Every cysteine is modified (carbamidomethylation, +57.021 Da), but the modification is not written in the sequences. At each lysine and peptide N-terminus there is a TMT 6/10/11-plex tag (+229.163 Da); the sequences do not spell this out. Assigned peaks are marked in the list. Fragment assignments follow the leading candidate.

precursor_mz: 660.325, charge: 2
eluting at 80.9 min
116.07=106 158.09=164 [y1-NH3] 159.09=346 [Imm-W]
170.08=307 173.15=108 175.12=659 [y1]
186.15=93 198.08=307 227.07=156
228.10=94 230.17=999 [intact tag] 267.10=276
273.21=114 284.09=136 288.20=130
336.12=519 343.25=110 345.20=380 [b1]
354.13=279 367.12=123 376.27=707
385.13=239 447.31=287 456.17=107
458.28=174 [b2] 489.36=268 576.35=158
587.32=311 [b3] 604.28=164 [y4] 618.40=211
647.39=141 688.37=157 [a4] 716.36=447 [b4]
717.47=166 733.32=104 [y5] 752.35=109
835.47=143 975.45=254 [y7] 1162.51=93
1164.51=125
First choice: DLEEWNQ(deam)R
ID confidence: 0.98
Source protein: Clathrin light chain B (CLTB, P09497)
Location: 135-142
Measured neutral mass: 1318.635 Da
Order taken from the database: W5-Q7

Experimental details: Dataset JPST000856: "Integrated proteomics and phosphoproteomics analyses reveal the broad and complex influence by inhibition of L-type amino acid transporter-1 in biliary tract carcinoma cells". The sample is from Homo sapiens. Sample details: strain: HuCCT1; material: biliary tract cancer cells; extract: whole proteome. Protein digestion was performed with trypsin. MS/MS acquired on Q Exactive.